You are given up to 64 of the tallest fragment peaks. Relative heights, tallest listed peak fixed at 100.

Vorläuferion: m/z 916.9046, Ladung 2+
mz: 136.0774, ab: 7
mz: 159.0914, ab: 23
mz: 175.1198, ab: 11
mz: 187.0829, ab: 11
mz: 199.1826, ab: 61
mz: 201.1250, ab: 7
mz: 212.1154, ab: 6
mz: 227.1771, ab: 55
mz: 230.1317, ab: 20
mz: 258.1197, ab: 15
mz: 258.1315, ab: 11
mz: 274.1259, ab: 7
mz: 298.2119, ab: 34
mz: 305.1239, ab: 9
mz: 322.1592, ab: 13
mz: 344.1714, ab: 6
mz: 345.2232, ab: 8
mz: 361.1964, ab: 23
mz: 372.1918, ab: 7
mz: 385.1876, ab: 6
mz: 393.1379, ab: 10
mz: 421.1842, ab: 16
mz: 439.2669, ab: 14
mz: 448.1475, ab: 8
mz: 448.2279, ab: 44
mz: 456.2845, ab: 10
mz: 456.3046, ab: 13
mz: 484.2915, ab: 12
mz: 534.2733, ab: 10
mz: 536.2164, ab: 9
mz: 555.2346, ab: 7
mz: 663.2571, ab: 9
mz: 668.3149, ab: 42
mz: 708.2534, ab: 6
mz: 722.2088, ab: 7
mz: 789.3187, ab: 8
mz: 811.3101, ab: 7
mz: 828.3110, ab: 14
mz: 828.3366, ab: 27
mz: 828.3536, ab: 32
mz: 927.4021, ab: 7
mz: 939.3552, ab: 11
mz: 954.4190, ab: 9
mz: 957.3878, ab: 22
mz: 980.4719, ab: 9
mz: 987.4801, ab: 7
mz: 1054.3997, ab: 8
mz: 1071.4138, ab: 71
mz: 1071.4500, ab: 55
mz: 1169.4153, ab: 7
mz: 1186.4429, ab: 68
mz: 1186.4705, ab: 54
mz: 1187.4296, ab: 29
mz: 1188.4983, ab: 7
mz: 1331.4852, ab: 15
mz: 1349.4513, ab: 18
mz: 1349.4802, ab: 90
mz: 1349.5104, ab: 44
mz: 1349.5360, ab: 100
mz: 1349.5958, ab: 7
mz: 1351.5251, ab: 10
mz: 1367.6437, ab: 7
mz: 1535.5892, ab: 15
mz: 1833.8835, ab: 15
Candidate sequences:
1. LIAWYDNEC(+57.02)GYSWR (confidence 99%)
Molecular formula: C84H113N21O24S; Monoisotopic mass: 1831.7988 Da; Bonds covered: 11 of 13; Observed mass: 1831.795 Da
Ion assignments:
mz: 136.0774, ab: 7, annotation: imm Y
mz: 159.0914, ab: 23, annotation: imm W
mz: 175.1198, ab: 11, annotation: y_1
mz: 187.0829, ab: 11, annotation: ?
mz: 199.1826, ab: 61, annotation: a_2
mz: 201.1250, ab: 7, annotation: ?
mz: 212.1154, ab: 6, annotation: ?
mz: 227.1771, ab: 55, annotation: b_2
mz: 230.1317, ab: 20, annotation: ?
mz: 258.1197, ab: 15, annotation: ?
mz: 258.1315, ab: 11, annotation: ?
mz: 274.1259, ab: 7, annotation: ?
mz: 298.2119, ab: 34, annotation: b_3
mz: 305.1239, ab: 9, annotation: ?
mz: 322.1592, ab: 13, annotation: ?
mz: 344.1714, ab: 6, annotation: y_2-NH3
mz: 345.2232, ab: 8, annotation: ?
mz: 361.1964, ab: 23, annotation: y_2
mz: 372.1918, ab: 7, annotation: ?
mz: 385.1876, ab: 6, annotation: ?
mz: 393.1379, ab: 10, annotation: YDN internal
mz: 421.1842, ab: 16, annotation: AWY internal
mz: 439.2669, ab: 14, annotation: ?
mz: 448.1475, ab: 8, annotation: ?
mz: 448.2279, ab: 44, annotation: y_3
mz: 456.2845, ab: 10, annotation: ?
mz: 456.3046, ab: 13, annotation: ?
mz: 484.2915, ab: 12, annotation: b_4
mz: 534.2733, ab: 10, annotation: IAWY internal
mz: 536.2164, ab: 9, annotation: y_8^2
mz: 555.2346, ab: 7, annotation: ?
mz: 663.2571, ab: 9, annotation: ?
mz: 668.3149, ab: 42, annotation: y_5
mz: 708.2534, ab: 6, annotation: ?
mz: 722.2088, ab: 7, annotation: ?
mz: 789.3187, ab: 8, annotation: ?
mz: 811.3101, ab: 7, annotation: y_6-NH3
mz: 828.3110, ab: 14, annotation: ?
mz: 828.3366, ab: 27, annotation: ?
mz: 828.3536, ab: 32, annotation: y_6
mz: 927.4021, ab: 7, annotation: ?
mz: 939.3552, ab: 11, annotation: ?
mz: 954.4190, ab: 9, annotation: ?
mz: 957.3878, ab: 22, annotation: y_7
mz: 980.4719, ab: 9, annotation: ?
mz: 987.4801, ab: 7, annotation: ?
mz: 1054.3997, ab: 8, annotation: y_8-NH3
mz: 1071.4138, ab: 71, annotation: y_8
mz: 1071.4500, ab: 55, annotation: ?
mz: 1169.4153, ab: 7, annotation: y_9-NH3
mz: 1186.4429, ab: 68, annotation: ?
mz: 1186.4705, ab: 54, annotation: y_9
mz: 1187.4296, ab: 29, annotation: ?
mz: 1188.4983, ab: 7, annotation: ?
mz: 1331.4852, ab: 15, annotation: y_10-H2O
mz: 1349.4513, ab: 18, annotation: ?
mz: 1349.4802, ab: 90, annotation: ?
mz: 1349.5104, ab: 44, annotation: y_10
mz: 1349.5360, ab: 100, annotation: ?
mz: 1349.5958, ab: 7, annotation: ?
mz: 1351.5251, ab: 10, annotation: ?
mz: 1367.6437, ab: 7, annotation: ?
mz: 1535.5892, ab: 15, annotation: y_11
mz: 1833.8835, ab: 15, annotation: ?

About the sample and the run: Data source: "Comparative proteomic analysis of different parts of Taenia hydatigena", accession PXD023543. organism=Taenia hydatigena. The study compares the proteomes of two parts of the larval cyst (Cysticercus tenuicollis) of the canine tapeworm Taenia hydatigena: the scolex (CS) and the cyst without the scolex (CWS). The cysts were collected from the mesentery of slaughtered sheep and profiled by label-free LC-MS/MS, with selected proteins validated by Western blotting. For digestion, trypsin was used. The data come from TripleTOF 5600.